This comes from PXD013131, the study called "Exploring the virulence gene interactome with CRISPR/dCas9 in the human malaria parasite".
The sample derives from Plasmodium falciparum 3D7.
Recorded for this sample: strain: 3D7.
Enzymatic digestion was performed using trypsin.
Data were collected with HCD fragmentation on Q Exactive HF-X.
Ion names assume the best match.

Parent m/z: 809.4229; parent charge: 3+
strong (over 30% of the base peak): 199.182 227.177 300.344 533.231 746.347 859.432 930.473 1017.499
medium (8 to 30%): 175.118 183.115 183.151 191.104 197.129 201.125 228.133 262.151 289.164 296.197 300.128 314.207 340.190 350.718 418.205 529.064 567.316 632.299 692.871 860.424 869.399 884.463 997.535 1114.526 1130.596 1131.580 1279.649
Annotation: 1017.499 (y9); 746.347 (y6); 930.473 (y8); 859.432 (y7); 199.182 (a2); 227.177 (b2); 533.231 (y4); 632.299 (y5); 567.316 (b6-H2O); 1130.596 (y10); 884.463 (b9); 418.205 (y3); 296.197 (b3-H2O); 314.207 (b3); 175.118 (y1); 201.125 (int. LS); 289.164 (y2); 1279.649 (b13-NH3); 183.115 (int. LS-H2O); 228.133 (int. NL)
First choice: ILSVDGIGEIANNLSALNVDENR
ID confidence: 0.99
Modified residues: none
Chemical formula: C102H172N30O38
Mass error: +0.8 ppm
Backbone bonds with an ion: 13 of 22
Residues the ladder does not order: V4-E9, I10-N13